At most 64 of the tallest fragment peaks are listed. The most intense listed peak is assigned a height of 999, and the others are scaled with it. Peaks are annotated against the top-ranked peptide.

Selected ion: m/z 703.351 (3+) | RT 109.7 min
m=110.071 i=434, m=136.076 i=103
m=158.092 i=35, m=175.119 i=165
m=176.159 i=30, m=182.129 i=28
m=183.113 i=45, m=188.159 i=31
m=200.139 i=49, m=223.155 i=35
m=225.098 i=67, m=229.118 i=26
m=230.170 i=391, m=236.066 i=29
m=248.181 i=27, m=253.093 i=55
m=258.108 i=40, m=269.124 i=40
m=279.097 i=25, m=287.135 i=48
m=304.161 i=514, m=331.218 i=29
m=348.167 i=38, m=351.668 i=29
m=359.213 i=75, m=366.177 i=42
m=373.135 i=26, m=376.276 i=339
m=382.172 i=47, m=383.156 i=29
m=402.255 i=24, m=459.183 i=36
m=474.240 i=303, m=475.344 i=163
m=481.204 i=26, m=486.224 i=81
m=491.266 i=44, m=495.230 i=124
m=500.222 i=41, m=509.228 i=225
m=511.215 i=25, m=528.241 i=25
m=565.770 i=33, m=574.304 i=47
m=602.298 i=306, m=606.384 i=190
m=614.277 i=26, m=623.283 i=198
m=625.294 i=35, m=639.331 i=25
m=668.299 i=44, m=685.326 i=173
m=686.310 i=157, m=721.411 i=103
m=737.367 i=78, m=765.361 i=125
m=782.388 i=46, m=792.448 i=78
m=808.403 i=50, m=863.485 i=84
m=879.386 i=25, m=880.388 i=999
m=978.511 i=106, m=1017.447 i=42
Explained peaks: imm. H = 110.071, imm. Y = 136.076, int(DH-CO) = 225.098, int(LD) = 229.118, cleaved tag = 230.170, int(DH) = 253.093, int(DAA) = 258.108, int(YD) = 279.097, a1 = 331.218, b1 = 359.213, int(DHL) = 366.177, int(DAAD) = 373.135, y1 = 376.276, b2 = 474.240, y2 = 475.344, int(DHLD) = 481.204, b6-H2O 2+ = 500.222, b6 2+ = 509.228, b7 2+ = 565.770, a3 = 574.304, b3 = 602.298, y3 = 606.384, b8-H2O 2+ = 614.277, b8 2+ = 623.283, y4 = 721.411, a4 = 737.367, b4 = 765.361, y5 = 792.448, y6 = 863.485, b5 = 880.388, y7 = 978.511, b6 = 1017.447
Matches:
1. (+229.16)-EDQYDHLDAADMVK(+229.16) (confidence 99%)
Modifications: a TMT 6/10/11-plex tag on the N-terminus and a TMT 6/10/11-plex tag on K14
Monoisotopic mass: 2107.0298 Da
Share of listed intensity explained: 69%
Bonds covered: 13 of 13
Order not fixed by the main ion series: none

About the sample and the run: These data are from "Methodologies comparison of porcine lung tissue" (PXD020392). Sample source (organism): Sus scrofa domesticus. Sample details: material: lung tissue; tmt mix: control and hydrogen sulfide inhalation lung samples; fraction: fraction 4. Protease: trypsin. MS2 spectra: HCD, acquired on Orbitrap Fusion Lumos.